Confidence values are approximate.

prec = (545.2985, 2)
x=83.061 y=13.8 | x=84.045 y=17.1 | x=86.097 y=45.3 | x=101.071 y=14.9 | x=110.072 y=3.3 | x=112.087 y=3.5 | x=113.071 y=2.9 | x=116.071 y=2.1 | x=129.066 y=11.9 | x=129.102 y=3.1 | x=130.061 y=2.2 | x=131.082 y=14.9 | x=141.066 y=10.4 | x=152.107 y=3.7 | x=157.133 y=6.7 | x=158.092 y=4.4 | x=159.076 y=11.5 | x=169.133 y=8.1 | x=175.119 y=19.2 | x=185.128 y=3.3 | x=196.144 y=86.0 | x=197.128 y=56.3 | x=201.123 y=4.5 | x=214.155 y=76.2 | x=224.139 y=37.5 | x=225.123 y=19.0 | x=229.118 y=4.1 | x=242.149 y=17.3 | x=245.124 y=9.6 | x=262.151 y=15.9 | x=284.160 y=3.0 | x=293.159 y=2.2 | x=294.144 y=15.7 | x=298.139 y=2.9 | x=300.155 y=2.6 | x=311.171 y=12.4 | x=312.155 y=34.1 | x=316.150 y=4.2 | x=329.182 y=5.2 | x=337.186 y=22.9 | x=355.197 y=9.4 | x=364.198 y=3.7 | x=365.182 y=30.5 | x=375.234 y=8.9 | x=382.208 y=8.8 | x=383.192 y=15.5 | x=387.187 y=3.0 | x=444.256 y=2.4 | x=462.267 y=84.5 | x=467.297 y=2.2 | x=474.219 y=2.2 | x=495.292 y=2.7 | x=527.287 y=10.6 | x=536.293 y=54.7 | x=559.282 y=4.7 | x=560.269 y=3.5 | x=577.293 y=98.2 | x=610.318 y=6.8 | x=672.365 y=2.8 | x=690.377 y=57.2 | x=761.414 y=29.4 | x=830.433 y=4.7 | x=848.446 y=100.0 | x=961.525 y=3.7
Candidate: QLSALDSISR (99%)
Modified residues: none; Monoisotopic mass: 1088.5826 Da; Precursor error: -0.1 ppm; Explained intensity: 75%; Bond coverage: 9 of 9; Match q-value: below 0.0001; Order taken from the database: none
Marked peaks: 175.119: y1, 262.151: y2, 375.234: y3, 462.267: y4, 577.293: y5, 690.377: y6, 761.414: y7, 848.446: y8, 961.525: y9, 242.149: b2, 329.182: b3, 158.092: y1-NH3, 245.124: y2-NH3, 444.256: y4-H2O, 559.282: y5-H2O, 560.269: y5-NH3, 672.365: y6-H2O, 830.433: y8-H2O, 224.139: b2-H2O, 225.123: b2-NH3, 311.171: b3-H2O, 312.155: b3-NH3, 382.208: b4-H2O, 383.192: b4-NH3, 495.292: b5-H2O, 610.318: b6-H2O, 101.071: a1, 214.155: a2, 536.293: p-H2O++, 131.082: int SA-CO, 141.066: int SA-H2O, 157.133: int AL-CO, 159.076: int SA, 185.128: int AL, 201.123: int LS, 229.118: int LD, 298.139: int LDS-H2O, 300.155: int ALD, 316.150: int LDS, 387.187: int SALD, 84.045: imm. Q-NH3, 86.097: imm. L/I, 112.087: imm. R-NH3

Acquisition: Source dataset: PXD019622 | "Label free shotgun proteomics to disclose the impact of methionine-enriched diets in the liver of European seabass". Sampled organism(s): Dicentrarchus labrax. Conditions of this sample: material: liver; time: 85 days of feeding. Proteolysis was carried out with trypsin. Instrument of acquisition: Q Exactive.